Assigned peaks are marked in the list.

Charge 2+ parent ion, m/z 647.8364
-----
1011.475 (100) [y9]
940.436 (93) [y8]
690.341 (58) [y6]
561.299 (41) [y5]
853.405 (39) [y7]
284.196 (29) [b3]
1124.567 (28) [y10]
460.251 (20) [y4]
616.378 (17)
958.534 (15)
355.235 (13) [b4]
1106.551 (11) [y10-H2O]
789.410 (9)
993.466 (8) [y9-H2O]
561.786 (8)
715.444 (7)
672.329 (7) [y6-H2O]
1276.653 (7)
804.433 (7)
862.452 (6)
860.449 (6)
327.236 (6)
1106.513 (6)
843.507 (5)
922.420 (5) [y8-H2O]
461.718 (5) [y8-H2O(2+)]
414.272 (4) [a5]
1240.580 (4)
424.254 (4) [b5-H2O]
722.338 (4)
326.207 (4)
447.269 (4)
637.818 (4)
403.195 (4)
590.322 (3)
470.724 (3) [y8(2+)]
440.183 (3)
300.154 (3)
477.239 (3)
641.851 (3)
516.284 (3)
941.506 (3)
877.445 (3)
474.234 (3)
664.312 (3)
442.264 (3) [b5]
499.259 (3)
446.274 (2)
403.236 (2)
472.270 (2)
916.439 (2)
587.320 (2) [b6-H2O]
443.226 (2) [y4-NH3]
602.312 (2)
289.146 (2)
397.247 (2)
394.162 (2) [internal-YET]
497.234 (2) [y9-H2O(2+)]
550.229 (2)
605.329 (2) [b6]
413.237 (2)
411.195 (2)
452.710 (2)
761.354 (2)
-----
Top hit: GLIASYETGLDR (very strong, 99%)
Modifications: none; Formula: C56H91N15O20; Error: +1.4 ppm; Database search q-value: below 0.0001; Protein: 2-oxoacid ferredoxin oxidoreductase Vor (vor, A0A0H3CCR2); Position in protein: 1085-1096; Protein's organism: Caulobacter vibrioides; Precursor neutral mass: 1293.658 Da; Order not fixed by the main ion series: G1-L2, G9-R12

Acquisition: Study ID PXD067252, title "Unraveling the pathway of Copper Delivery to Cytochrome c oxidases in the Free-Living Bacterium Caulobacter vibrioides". organism=Caulobacter vibrioides NA1000. Sample details: strain: NA1000; material: whole cells. Enzyme: trypsin. What were the spectra measured on? timsTOF Pro.